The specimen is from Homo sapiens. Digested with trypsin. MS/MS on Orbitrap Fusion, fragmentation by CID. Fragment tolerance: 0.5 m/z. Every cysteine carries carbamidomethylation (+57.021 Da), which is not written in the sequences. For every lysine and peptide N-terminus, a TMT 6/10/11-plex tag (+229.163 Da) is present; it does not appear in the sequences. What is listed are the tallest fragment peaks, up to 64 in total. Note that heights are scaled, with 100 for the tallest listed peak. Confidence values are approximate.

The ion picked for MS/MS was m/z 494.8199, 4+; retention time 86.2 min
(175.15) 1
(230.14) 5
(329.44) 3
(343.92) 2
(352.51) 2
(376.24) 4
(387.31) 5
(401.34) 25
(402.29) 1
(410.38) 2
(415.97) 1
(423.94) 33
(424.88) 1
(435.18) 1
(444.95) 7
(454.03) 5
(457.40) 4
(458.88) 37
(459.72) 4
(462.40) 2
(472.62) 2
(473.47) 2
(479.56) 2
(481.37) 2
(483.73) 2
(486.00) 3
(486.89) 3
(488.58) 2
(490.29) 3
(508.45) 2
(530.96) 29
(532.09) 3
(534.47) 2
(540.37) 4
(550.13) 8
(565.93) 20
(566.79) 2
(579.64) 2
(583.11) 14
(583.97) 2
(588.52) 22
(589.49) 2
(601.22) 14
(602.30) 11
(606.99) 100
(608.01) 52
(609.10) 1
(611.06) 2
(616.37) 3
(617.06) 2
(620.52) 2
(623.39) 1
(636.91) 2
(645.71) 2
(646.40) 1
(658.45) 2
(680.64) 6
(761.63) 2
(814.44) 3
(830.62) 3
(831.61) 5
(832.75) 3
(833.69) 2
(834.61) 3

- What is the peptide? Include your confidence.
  {"VKDDVDKLK": "99%"}

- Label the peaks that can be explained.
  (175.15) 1 unassigned
(230.14) 5 unassigned
(329.44) 3 unassigned
(343.92) 2 unassigned
(352.51) 2 unassigned
(376.24) 4 y1
(387.31) 5 unassigned
(401.34) 25 b3^2+
(402.29) 1 unassigned
(410.38) 2 unassigned
(415.97) 1 unassigned
(423.94) 33 y3^2+
(424.88) 1 unassigned
(435.18) 1 unassigned
(444.95) 7 unassigned
(454.03) 5 unassigned
(457.40) 4 unassigned
(458.88) 37 b4^2+
(459.72) 4 unassigned
(462.40) 2 unassigned
(472.62) 2 unassigned
(473.47) 2 unassigned
(479.56) 2 unassigned
(481.37) 2 y4^2+
(483.73) 2 unassigned
(486.00) 3 unassigned
(486.89) 3 unassigned
(488.58) 2 unassigned
(490.29) 3 unassigned
(508.45) 2 b5^2+
(530.96) 29 y5^2+
(532.09) 3 unassigned
(534.47) 2 unassigned
(540.37) 4 unassigned
(550.13) 8 unassigned
(565.93) 20 b6^2+
(566.79) 2 unassigned
(579.64) 2 unassigned
(583.11) 14 unassigned
(583.97) 2 unassigned
(588.52) 22 y6^2+
(589.49) 2 unassigned
(601.22) 14 unassigned
(602.30) 11 unassigned
(606.99) 100 unassigned
(608.01) 52 unassigned
(609.10) 1 unassigned
(611.06) 2 unassigned
(616.37) 3 unassigned
(617.06) 2 unassigned
(620.52) 2 unassigned
(623.39) 1 unassigned
(636.91) 2 unassigned
(645.71) 2 unassigned
(646.40) 1 unassigned
(658.45) 2 unassigned
(680.64) 6 unassigned
(761.63) 2 unassigned
(814.44) 3 unassigned
(830.62) 3 unassigned
(831.61) 5 unassigned
(832.75) 3 unassigned
(833.69) 2 unassigned
(834.61) 3 unassigned